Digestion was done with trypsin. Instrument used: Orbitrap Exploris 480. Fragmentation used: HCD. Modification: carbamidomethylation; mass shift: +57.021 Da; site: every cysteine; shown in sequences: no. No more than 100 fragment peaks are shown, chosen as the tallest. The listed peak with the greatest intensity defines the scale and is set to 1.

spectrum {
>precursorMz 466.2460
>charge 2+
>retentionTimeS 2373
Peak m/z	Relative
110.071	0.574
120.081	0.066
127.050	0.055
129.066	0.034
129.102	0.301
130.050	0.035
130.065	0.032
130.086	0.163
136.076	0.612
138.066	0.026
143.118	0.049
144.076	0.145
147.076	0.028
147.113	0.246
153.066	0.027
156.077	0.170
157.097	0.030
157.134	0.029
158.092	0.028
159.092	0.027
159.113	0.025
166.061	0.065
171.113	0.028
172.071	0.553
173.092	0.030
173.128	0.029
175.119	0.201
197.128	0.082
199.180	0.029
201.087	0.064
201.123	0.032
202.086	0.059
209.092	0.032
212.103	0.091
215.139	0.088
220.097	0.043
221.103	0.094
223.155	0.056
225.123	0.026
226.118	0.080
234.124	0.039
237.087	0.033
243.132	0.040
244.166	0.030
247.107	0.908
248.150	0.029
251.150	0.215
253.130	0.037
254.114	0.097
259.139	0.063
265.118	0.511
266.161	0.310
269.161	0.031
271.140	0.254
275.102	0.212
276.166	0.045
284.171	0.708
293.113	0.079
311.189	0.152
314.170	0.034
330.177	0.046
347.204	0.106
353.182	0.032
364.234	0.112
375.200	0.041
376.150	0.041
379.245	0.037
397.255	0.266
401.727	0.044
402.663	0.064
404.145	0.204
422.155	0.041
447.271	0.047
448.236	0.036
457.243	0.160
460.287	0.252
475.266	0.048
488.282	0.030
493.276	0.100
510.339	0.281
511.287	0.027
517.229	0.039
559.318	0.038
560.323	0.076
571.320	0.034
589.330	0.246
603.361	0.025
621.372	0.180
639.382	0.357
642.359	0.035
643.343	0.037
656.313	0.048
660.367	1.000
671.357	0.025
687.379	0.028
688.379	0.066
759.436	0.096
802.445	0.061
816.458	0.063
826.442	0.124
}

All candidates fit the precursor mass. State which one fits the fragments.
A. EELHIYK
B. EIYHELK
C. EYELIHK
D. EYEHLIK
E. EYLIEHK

C, EYELIHK. Tally of matched b and y ions: 4 for A, 4 for B, 9 for C, 7 for D and 6 for E.

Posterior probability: 99%
Peak annotations: 147.11 (y1); 284.17 (y2); 397.26 (y3); 510.34 (y4); 639.38 (y5); 802.45 (y6); 401.73 (y6²⁺); 293.11 (b2); 422.16 (b3); 129.10 (y1-H2O); 130.09 (y1-NH3); 266.16 (y2-H2O); 379.25 (y3-H2O); 621.37 (y5-H2O); 311.19 (y5-H2O²⁺); 275.10 (b2-H2O); 404.15 (b3-H2O); 517.23 (b4-H2O); 265.12 (a2); 457.24 (p-H2O²⁺); 364.23 (int. LIH); 493.28 (int. ELIH); 110.07 (imm. H); 136.08 (imm. Y)